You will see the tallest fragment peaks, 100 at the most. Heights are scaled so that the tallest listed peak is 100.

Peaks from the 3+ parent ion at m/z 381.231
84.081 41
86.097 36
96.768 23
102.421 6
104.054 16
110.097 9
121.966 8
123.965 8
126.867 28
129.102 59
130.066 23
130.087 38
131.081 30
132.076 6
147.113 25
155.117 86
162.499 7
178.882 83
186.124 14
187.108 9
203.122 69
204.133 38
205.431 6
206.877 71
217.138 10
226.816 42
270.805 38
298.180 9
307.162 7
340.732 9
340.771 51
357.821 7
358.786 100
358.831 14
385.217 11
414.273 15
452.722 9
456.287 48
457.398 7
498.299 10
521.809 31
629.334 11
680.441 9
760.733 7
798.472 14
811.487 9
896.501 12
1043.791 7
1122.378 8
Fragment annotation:
mz,ion
147.113,y1
204.133,y2
414.273,y4
798.472,y7
456.287,y8^2
521.809,y9^2
498.299,b9^2
129.102,y1-H2O
130.087,y1-NH3
186.124,y2-H2O
187.108,y2-NH3
203.122,a2
385.217,int(LDR)
84.081,immonium K-NH3
86.097,immonium L/I
104.054,immonium M
Call: VMLDRIPLGK, 99%
Modified residues: none | Chemical formula: C51H92N14O13S | Monoisotopic mass: 1140.6689 Da | Intensity explained: 38% | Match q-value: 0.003 | From protein: L-xylulose reductase (Dcxr, Q920P0) | Location: 199-208 | Taxon: Rattus norvegicus

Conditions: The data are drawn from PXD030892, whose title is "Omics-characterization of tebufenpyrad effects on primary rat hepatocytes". The sample was prepared from Rattus norvegicus. Conditions of this sample: treatment: vehicle (DMSO); dose: 0 µM (1% DMSO); time: 24 h. Peptides were produced with trypsin as the protease. Mass spectrometer: Q Exactive.